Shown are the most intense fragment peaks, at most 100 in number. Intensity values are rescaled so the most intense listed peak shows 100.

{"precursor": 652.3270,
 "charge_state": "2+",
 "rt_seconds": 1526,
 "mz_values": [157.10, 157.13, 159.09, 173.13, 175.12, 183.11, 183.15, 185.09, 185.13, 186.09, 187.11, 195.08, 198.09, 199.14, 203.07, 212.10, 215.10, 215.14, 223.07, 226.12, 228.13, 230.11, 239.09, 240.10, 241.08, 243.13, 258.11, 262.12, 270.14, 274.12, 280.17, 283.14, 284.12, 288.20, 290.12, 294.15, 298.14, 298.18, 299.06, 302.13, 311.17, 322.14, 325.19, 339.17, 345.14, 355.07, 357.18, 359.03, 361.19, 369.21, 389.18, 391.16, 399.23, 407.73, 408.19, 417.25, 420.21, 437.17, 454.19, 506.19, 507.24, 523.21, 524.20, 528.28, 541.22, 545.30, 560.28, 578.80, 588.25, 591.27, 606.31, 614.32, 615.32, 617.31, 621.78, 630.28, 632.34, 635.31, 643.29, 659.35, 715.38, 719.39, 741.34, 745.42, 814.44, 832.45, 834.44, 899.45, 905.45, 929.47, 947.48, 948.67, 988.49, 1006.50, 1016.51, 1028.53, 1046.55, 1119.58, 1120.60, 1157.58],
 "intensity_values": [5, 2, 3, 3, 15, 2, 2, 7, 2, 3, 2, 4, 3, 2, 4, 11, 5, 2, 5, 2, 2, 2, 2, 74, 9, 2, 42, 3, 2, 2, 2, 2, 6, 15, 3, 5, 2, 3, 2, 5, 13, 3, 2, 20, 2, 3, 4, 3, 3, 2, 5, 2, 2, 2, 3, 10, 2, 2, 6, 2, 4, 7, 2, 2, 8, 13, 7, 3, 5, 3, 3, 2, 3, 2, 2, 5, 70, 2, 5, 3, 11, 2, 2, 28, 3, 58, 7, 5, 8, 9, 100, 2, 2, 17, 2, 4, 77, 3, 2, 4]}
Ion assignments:
175.12  y1 +R
288.20  y2 +L
417.25  y3 +E
545.30  y4 +Q
632.34  y5 +S
745.42  y6 +L
832.45  y7 +S
947.48  y8 +D
1046.55  y9 +V
258.11  b2 +EQ
357.18  b3 +V
528.28  y4-NH3
614.32  y5-H2O
814.44  y7-H2O
407.73  y7-H2O++
929.47  y8-H2O
1028.53  y9-H2O
1157.58  y10-NH3
578.80  y10-H2O++
240.10  b2-H2O
241.08  b2-NH3
339.17  b3-H2O
454.19  b4-H2O
541.22  b5-H2O
741.34  b7-H2O
230.11  a2
187.11  int(VD-CO)
203.07  int(DS)
215.10  int(VD)
215.14  int(EL-CO)
228.13  int(QV)
243.13  int(EL)
284.12  int(VDS-H2O)
302.13  int(VDS)
345.14  int(SQE)
Match: EQVDSLSQELR
Confidence in the match: confident
Mods: none
Calculated mass: 1302.6416 Da
Error: -1.6 ppm
Explained intensity: 72%
Bond coverage: 9 of 10
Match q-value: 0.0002
Precursor neutral mass: 1302.639 Da
Order not fixed by the main ion series: E1-Q2

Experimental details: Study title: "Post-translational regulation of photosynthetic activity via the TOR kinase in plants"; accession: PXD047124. Sample origin: Nicotiana benthamiana. Sample details: material: leaf; treatment: biotin labelling; time: 30 min; extract: streptavidin enrichment of biotinylated proteins. enzyme=trypsin. Acquired on Q Exactive with HCD.